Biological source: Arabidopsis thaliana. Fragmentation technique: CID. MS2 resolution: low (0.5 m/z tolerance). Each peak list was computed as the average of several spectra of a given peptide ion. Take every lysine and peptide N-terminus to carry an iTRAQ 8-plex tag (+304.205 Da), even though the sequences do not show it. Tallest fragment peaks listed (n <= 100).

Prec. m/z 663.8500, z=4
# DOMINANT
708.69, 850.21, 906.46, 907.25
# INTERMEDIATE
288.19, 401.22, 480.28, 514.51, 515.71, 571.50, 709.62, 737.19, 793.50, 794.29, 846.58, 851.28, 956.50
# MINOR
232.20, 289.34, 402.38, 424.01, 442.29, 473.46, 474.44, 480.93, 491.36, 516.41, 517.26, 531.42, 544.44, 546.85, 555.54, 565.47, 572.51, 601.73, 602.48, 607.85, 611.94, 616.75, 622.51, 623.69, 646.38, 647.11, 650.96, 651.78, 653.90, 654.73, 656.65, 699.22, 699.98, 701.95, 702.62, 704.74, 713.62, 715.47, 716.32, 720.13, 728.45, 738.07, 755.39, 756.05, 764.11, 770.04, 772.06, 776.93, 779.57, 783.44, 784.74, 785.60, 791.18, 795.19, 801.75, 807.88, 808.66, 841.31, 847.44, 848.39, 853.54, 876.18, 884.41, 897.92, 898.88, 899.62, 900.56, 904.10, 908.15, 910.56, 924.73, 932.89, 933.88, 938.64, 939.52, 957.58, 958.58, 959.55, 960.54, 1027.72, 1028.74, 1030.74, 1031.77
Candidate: VQ(deam)LAETYLSQAALGDANADAIGR (probable)
Modified residues: deamidation on Q2; Formula: C107[13C]7H186N31[15N]O40; Cleavages seen: 6 of 22; Source protein: Ribulose bisphosphate carboxylase/oxygenase activase, chloroplastic (RCA, P10896); Residues: 410-432; Species: Arabidopsis thaliana
Interpreted peaks: b5+ (846.58) | y10++ (480.28) | b12++ (791.18) | y10+ (959.55) | b2-NH3+ (516.41) | y5+ (531.42) | y10+ iso1 (960.54) | b3+ (646.38) | y2+ (232.20) | b2-NH3+ iso1 (517.26)